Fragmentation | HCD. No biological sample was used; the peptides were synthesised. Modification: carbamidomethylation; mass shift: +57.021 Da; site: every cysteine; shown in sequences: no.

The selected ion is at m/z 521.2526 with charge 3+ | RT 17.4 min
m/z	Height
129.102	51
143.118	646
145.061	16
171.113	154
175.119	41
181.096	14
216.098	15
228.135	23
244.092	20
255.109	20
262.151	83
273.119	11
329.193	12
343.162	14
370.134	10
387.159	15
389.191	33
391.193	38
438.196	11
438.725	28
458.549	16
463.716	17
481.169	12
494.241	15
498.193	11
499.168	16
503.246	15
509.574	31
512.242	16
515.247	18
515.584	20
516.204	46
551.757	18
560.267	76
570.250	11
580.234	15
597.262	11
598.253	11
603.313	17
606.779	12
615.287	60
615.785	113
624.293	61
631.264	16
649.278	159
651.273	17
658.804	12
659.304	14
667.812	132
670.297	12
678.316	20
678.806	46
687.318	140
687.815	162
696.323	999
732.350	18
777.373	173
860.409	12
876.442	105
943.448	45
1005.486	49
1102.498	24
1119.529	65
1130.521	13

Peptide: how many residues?
Number of residues: 14.

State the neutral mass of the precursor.
Mass (neutral) 1560.736 Da, computed as (m/z − 1.00728) × 3.

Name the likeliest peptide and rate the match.
GLGSQNEVKEEESR (almost certain)

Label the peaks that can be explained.
175.119: y1+ +R; 262.151: y2+ +S; 391.193: y3+ +E; 649.278: y5+ +EE; 777.373: y6+ +K; 389.191: y6++; 876.442: y7+ +V; 438.725: y7++; 1005.486: y8+ +E; 503.246: y8++; 1119.529: y9+ +N; 560.267: y9++; 624.293: y10++ +Q; 667.812: y11++ +S; 696.323: y12++ +G; 171.113: b2+ +GL; 228.135: b3+ +G; 631.264: y5-H2O+; 494.241: y8-H2O++; 1102.498: y9-NH3+; 551.757: y9-NH3++; 615.287: y10-H2O++; 615.785: y10-NH3++; 658.804: y11-H2O++; 659.304: y11-NH3++; 687.318: y12-H2O++; 687.815: y12-NH3++; 143.118: a2+; 515.247: precursor-H2O+++; 145.061: internal-GS; 216.098: internal-SQ; 244.092: internal-NE; 255.109: internal-GSQ-H2O; 273.119: internal-GSQ; 343.162: internal-NEV; 387.159: internal-GSQN; 515.584: precursor-H2O+++ isotope

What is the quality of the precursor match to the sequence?
The m/z should be 521.2533 in theory, so the error is -1.3 ppm.

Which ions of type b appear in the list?
b2 and b3.